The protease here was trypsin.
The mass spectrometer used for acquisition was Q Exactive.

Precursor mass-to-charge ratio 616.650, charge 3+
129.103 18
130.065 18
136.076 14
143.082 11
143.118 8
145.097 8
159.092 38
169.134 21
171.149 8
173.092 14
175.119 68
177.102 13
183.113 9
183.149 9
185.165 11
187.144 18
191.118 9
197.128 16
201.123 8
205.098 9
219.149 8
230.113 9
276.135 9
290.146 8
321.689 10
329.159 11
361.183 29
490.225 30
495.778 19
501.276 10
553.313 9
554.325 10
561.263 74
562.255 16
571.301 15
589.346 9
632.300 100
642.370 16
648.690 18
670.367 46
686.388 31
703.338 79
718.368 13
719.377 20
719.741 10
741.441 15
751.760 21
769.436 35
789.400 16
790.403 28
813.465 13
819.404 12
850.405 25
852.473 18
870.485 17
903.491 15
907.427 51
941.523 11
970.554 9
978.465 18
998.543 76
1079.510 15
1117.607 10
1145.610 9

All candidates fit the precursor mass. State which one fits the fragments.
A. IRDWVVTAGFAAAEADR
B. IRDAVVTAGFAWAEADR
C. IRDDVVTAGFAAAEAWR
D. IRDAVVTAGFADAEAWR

A

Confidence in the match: confident, 99%
Fragment matches:
143.082,int. AA
145.097,int. TA-CO
159.092,imm. W
173.092,int. TA
175.119,y(1)
177.102,int. GF-CO
183.113,int. VT-H2O
201.123,int. VT
205.098,int. GF
230.113,int. TAG
276.135,int. AGF
290.146,y(2)
361.183,y(3)
490.225,y(4)
561.263,y(5)
571.301,b(4)
632.300,y(6)
642.370,a(5)
670.367,b(5)
703.338,y(7)
741.441,a(6)
769.436,b(6)
850.405,y(8)
852.473,b(7)-H2O
870.485,b(7)
907.427,y(9)
941.523,b(8)
978.465,y(10)
998.543,b(9)
1079.510,y(11)
1145.610,b(10)